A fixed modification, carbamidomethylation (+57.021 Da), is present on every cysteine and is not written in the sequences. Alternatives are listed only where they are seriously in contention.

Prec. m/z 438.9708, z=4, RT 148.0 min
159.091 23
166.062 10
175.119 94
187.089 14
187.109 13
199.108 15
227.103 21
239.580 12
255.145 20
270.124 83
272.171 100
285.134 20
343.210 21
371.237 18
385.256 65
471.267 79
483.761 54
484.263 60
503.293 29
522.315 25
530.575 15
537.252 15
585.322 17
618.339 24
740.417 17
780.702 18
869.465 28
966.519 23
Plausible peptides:
  QWSTFHPEFAHLPR | high, 99%
Mods: none
Elemental formula: C83H113N23O20
Matched intensity: 61%
Bonds covered: 7 of 13
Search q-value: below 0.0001
Source protein: Sulfite reductase (cysI, Q9I2Q7)
Stretches of unproven order: Q1-H6, F9-A10
Assignments: imm. W at 159.091, y1 at 175.119, internal PE-CO at 199.108, internal PE at 227.103, y2-NH3 at 255.145, y2 at 272.171, internal FH at 285.134, y3 at 385.256, y8 2+ at 483.761, y8 2+ iso1 at 484.263, y4 at 522.315, y6 at 740.417, y7 at 869.465, y8 at 966.519

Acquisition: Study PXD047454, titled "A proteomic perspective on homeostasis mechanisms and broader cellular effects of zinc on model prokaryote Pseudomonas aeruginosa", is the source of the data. The analysed material came from Pseudomonas aeruginosa PAO1. Sample details: material: cells; medium: M9 minimal medium; time: 16 h (mid-log phase). The protein sample was treated with trypsin for digestion. What were the spectra measured on? Q Exactive.